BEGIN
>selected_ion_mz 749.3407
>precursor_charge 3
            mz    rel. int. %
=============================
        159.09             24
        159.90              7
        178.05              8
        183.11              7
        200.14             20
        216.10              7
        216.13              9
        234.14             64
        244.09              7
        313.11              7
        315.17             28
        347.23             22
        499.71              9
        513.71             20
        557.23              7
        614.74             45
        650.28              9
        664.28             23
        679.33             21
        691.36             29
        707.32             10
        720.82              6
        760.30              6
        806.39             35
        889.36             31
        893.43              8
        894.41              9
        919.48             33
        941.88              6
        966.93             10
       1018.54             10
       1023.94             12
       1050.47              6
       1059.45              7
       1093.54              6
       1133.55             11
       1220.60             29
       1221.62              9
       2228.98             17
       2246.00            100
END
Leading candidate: KAN[Deamidated]DESNEHSDVIDSQELSK (confidence 65%) / KANDESN[Deamidated]EHSDVIDSQELSK (confidence 30%)
Localization is not certain.
Marked peaks (first sequence): b2-NH3 183.11, b2 200.14, internal SQ 216.10, y2-H2O 216.13, y2 234.14, internal NE 244.09, b3 315.17, y3 347.23, b9^2 513.71, b10^2 557.23, b11^2 614.74, b12^2 664.28, y12^2 679.33, y6 691.36, b13^2 720.82, b7 760.30, y7 806.39, b8 889.36, y8 919.48, b17-NH3^2 941.88, y9 1018.54, y18^2 1023.94, b19^2 1050.47, y19^2 1059.45, y10 1133.55, y11 1220.60, precursor 2246.00

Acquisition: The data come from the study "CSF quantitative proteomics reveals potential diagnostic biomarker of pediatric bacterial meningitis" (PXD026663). Organism of origin: Homo sapiens. Digestion: trypsin. The mass spectrometer used for acquisition was Q Exactive. The software merged each recognised isotope cluster into one peak at charge 1.